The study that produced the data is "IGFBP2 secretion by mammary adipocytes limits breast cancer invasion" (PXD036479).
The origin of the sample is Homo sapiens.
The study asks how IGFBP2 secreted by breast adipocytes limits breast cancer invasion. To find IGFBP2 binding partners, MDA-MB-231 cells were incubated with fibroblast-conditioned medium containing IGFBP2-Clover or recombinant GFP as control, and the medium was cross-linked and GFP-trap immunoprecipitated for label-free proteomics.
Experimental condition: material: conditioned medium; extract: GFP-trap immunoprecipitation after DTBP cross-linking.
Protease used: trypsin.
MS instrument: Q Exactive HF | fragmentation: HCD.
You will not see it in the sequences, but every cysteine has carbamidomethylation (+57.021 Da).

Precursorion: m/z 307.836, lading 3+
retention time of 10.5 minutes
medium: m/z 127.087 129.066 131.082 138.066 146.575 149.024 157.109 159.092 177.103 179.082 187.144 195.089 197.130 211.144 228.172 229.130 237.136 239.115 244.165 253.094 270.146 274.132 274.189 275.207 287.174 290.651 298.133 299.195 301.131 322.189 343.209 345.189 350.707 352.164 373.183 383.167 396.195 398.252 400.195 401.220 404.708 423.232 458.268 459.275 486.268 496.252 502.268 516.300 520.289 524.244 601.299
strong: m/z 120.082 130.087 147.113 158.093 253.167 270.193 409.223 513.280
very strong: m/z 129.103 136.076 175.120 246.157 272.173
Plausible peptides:
1. LRQDYAR 99%
Modified residues: none; Elemental formula: C39H64N14O12; Monoisotopic mass: 920.4828 Da; Bond coverage: 6 of 6; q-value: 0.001; Protein match: Kinectin (KTN1, Q86UP2); Protein positions: 451-457; Taxon: Homo sapiens; Measured neutral mass: 920.486 Da; Residues whose order the peaks leave open: none
Ion assignments:
y1	175.120
imm. Y	136.076
y2	246.157
b2-NH3	253.167
b4	513.280
y1-NH3	158.093
b2	270.193
y3	409.223
y6-NH3²⁺	396.195
y6²⁺	404.708
y1-H2O	157.109
internal-RQD	400.195
b2-NH3²⁺	127.087
b4-NH3	496.252
b3	398.252
y2-NH3	229.130
y4	524.244